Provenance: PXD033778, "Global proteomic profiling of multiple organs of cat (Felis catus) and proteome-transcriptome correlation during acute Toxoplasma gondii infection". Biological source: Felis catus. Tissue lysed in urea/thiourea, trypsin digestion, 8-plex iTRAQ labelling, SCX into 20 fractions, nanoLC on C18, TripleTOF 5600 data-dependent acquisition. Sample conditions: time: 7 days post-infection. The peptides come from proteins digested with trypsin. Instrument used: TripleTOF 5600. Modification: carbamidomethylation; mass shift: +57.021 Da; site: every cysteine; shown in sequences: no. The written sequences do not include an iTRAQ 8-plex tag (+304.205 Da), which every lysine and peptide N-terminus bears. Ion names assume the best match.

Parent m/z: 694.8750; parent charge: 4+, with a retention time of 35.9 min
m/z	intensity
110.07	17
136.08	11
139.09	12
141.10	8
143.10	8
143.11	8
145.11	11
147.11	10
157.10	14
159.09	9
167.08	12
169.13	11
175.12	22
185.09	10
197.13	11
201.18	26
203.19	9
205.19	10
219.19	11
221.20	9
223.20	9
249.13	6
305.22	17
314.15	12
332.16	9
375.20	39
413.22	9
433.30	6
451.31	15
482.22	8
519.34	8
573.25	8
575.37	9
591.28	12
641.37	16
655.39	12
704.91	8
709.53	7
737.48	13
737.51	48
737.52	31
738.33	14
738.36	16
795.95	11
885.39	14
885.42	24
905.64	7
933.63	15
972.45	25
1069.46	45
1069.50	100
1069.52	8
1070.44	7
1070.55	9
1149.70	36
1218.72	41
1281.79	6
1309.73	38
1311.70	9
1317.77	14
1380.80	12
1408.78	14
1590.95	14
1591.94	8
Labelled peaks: 175.12 [y(1)], 375.20 [y(3)], 591.28 [y(5)], 738.33 [y(6)], 885.42 [y(7)], 972.45 [y(8)], 1069.50 [y(9)], 737.51 [b(1)], 933.63 [b(3)], 1149.70 [b(5)], 1309.73 [b(6)], 704.91 [b(7)++], 795.95 [b(9)-H2O++], 709.53 [a(1)], 905.64 [a(3)], 314.15 [internal PSF-H2O], 332.16 [internal PSF]
Proposed peptides:
#1 KPVTDCVISVPSFFTDAER, probability 99%
Formula: C110[13C]14H198N30[15N]2O37S
Theoretical neutral mass: 2775.4727 Da
Error: -0.6 ppm
Explained intensity: 42%
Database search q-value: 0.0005
Residues the ladder does not order: P2-V3, T4-D5, I8-V10, T15-D16, A17-E18